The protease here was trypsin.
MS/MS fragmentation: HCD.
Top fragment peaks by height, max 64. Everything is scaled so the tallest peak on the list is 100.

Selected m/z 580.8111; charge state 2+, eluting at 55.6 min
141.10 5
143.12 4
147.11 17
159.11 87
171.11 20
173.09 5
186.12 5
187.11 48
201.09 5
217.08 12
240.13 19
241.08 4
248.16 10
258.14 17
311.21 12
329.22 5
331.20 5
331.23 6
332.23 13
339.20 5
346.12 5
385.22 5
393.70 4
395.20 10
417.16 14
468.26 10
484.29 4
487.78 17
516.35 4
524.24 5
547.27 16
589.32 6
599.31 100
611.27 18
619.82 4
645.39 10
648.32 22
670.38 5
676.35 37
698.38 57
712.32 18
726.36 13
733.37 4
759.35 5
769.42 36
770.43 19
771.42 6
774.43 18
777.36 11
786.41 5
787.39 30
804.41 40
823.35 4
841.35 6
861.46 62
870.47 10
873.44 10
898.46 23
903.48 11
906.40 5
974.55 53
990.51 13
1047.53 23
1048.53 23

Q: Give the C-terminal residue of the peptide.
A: Lysine, written K.

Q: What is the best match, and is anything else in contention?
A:
#1 LGSVQSEEAIK [99%]

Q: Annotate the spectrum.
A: 804.41 is y7, 676.35 is y6, 787.39 is y7-NH3, 1048.53 is y10 M+1, 1047.53 is y10, 171.11 is b2, 240.13 is b3-H2O, 147.11 is y1, 258.14 is b3, 417.16 is internal-SEEA, 990.51 is y9, 903.48 is y8, 589.32 is y5, 331.23 is y3, 346.12 is internal-SEE, 339.20 is b4-H2O, 786.41 is y7-H2O, 393.70 is y7-H2O++, 143.12 is a2
Another precursor seems to contribute: IRDVDVAEETSEM(+15.99)TK, 3+, precursor 580.28. Ions: 248.16 is y2, 385.22 is b3, 395.20 is y3, 484.29 is b4, 524.24 is y4, 599.31 is b5, 611.27 is y5, 698.38 is b6, 712.32 is y6, 769.42 is b7, 841.35 is y7, 898.46 is b8